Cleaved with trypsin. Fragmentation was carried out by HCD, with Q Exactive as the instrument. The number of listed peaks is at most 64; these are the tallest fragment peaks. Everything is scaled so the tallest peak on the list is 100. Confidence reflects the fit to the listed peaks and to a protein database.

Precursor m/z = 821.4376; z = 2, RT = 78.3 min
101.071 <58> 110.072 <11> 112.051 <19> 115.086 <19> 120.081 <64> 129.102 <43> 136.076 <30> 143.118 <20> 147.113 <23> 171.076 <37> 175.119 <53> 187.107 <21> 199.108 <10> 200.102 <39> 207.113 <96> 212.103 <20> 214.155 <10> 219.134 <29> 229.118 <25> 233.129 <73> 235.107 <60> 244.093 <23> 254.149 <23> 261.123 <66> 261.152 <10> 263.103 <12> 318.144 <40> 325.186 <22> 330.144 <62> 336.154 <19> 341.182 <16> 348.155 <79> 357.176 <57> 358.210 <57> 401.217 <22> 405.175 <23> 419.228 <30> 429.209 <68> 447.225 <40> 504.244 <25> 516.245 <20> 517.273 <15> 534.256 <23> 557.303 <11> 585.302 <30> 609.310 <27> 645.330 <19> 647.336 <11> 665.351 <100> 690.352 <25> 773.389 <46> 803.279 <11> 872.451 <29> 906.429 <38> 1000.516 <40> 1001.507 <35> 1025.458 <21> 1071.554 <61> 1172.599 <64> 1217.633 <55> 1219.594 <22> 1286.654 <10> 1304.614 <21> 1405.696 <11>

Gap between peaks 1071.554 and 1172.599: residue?
They sit 101.045 apart, and that matches threonine (T) (residue mass 101.048).

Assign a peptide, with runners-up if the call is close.
LDQLTAQVQQLNDR
ID confidence: probable
Not ruled out: -

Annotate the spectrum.
101.071: immonium Q
175.119: y1
229.118: b2
357.176: b3
517.273: y4
645.330: y5
773.389: y6
872.451: y7
1000.516: y8
1071.554: y9
1172.599: y10

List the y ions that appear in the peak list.
y1, y4, y5, y6, y7, y8, y9 and y10.

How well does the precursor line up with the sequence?
The error is +7.6 ppm relative to the theoretical m/z of 821.4314.